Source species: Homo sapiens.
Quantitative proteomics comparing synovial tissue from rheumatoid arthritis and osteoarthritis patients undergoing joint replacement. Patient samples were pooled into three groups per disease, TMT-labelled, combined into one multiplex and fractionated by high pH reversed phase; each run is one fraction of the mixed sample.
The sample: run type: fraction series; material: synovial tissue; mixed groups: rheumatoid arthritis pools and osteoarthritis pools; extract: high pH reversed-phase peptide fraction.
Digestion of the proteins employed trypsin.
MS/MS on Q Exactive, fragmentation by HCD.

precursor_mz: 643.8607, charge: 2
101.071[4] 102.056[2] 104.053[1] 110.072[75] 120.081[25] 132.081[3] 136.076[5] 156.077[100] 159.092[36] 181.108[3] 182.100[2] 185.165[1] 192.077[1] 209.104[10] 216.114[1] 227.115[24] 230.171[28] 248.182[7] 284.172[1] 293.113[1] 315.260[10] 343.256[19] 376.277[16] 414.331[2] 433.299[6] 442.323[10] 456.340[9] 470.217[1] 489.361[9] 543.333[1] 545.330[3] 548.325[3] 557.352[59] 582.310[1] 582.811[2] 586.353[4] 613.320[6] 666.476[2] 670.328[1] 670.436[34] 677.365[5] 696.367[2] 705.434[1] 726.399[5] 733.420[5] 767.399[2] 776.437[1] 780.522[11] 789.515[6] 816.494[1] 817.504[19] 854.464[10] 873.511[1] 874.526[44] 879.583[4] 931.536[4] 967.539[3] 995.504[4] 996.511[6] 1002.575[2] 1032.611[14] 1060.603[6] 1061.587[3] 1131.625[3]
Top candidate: (+229.16)-LVDLFGWAH
Confidence in the match: firm
PTMs: a TMT 6/10/11-plex tag on the N-terminus; Theoretical neutral mass: 1285.7022 Da; Cleavages seen: 8 of 8; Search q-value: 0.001; Organism: Homo sapiens; Precursor neutral mass: 1285.707 Da; Residues whose order the peaks leave open: none
Peaks accounted for:
immonium H 110.072
immonium F 120.081
y1 156.077
immonium W 159.092
y2-H2O 209.104
y2 227.115
whole tag 230.171
a1 315.260
b1 343.256
a2 414.331
b2 442.323
y4 470.217
b3 557.352
b4 670.436
a5 789.515
b5 817.504
b6 874.526
a7 1032.611
b7 1060.603